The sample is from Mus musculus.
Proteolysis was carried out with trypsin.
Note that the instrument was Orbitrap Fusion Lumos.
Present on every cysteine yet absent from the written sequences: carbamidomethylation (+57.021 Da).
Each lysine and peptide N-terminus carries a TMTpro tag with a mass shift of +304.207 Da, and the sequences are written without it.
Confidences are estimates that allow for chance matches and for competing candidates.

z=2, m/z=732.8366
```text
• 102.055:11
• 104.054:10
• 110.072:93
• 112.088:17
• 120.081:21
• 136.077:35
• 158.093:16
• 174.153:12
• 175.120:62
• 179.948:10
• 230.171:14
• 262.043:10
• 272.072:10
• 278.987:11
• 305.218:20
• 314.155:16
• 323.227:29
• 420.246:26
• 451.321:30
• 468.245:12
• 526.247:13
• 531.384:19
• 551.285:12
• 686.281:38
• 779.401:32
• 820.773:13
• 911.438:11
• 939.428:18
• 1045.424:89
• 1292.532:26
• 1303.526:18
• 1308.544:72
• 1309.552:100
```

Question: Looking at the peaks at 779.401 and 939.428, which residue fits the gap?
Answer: A difference of 160.027 is observed; it matches cysteine (C) with carbamidomethylation, residue mass 160.031.

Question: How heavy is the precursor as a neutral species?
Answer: Multiplying (m/z − 1.00728) by 2 gives a neutral mass of 1463.659 Da.

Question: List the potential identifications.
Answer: DMVECMYGR
ID confidence: 0.99

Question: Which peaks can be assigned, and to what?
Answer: imm. E at 102.055, imm. M at 104.054, imm. R-NH3 at 112.088, imm. Y at 136.077, y1-NH3 at 158.093, y1 at 175.120, cleaved tag at 305.218, b1 at 420.246, y4 at 526.247, b2 at 551.285, y5 at 686.281, b4 at 779.401, a5 at 911.438, b5 at 939.428, y8 at 1045.424

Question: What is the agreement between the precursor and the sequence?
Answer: The calculated m/z is 732.8339, so the error is +3.7 ppm.

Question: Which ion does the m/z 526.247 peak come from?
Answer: mz=526.247; ion=y4; description=the last 4 residues (MYGR), charge 1+